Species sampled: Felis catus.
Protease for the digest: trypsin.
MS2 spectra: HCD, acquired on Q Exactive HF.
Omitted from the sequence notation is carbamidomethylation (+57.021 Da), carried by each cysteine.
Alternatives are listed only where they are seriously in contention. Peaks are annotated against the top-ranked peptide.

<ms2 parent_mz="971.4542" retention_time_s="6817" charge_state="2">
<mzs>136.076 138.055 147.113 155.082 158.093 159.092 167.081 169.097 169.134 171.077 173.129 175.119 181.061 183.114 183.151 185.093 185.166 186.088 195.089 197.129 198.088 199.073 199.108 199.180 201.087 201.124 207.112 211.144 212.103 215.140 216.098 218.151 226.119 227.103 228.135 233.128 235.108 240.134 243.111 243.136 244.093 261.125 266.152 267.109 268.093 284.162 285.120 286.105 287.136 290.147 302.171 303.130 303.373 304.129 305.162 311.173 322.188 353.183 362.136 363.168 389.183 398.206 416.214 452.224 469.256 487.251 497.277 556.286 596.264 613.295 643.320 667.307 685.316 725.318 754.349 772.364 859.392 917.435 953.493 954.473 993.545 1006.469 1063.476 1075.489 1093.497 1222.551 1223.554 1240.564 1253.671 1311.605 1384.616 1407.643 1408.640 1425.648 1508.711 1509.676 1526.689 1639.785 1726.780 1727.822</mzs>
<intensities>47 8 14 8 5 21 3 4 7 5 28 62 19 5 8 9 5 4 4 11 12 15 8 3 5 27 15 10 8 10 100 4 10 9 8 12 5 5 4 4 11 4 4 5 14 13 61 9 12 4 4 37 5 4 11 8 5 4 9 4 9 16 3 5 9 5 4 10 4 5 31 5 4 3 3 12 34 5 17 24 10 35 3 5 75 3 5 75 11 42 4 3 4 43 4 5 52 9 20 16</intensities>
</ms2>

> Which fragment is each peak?
mz,ion
158.09,y1-17
173.13,internal SL-28
175.12,y1
183.11,internal SL-18
186.09,internal NA
197.13,internal LT-18
198.09,b2-18
199.07,b2-17
201.12,internal SL
207.11,internal FS-28
215.14,internal LT
216.10,b2
235.11,internal FS
284.16,internal SLT-18
285.12,b3-18
286.11,b3-17
287.14,internal TNA
302.17,internal SLT
303.13,b3
305.16,y2-17
322.19,y2
398.21,b4-18
416.21,b4
469.26,y3
556.29,y4
613.30,b6-18
643.32,y5
685.32,b7-17
754.35,y6-18
772.36,y6
859.39,y7
1006.47,y8
1075.49,y9-18
1093.50,y9
1222.55,y10-18
1223.55,y10-18 isotope
1240.56,y10
1311.61,y11
1407.64,y12-18
1408.64,y12-18 isotope
1425.65,y12
1509.68,y13-17
1526.69,y13
1639.79,y14

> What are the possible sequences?
SQSLTNAFSFSESSFFR, near certain, 99%

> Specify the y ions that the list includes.
y1, y2, y3, y4, y5, y6, y7, y8, y9, y10, y11, y12, y13 and y14.

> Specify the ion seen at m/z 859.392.
What appears at m/z 859.392 is y7, namely the last 7 residues (SESSFFR), charge 1+.

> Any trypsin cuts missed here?
No.

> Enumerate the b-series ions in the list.
b2, b3 and b4.